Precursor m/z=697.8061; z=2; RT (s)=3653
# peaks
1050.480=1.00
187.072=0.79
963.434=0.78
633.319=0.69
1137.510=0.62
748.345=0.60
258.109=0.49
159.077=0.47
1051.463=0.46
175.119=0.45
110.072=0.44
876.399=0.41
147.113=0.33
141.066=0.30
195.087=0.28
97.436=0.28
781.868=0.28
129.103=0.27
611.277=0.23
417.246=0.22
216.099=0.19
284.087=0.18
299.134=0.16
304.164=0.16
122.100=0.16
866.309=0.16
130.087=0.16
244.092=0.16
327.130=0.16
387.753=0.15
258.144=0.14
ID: ADASSSQDSELER (99%)
Calculated monoisotopic mass: 1393.5957 Da
Bond coverage: 10 of 12
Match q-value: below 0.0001
Species: Mus musculus
Fragment matches: a2+ (159.077), y1+ (175.119), b2+ (187.072), SQ internal (216.099), QD internal (244.092), b3+ (258.109), y2+ (304.164), b4-H2O+ (327.130), y3+ (417.246), y5+ (633.319), y6+ (748.345), y7+ (876.399), y8+ (963.434), y9+ (1050.480), y10+ (1137.510)

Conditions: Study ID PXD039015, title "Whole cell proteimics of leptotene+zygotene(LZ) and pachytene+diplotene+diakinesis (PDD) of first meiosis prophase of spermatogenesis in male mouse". Sample from Mus musculus. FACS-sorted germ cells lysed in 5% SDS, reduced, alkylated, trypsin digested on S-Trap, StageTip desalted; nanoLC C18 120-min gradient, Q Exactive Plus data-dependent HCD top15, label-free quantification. Enzyme: trypsin. Instrument: Q Exactive Plus, HCD.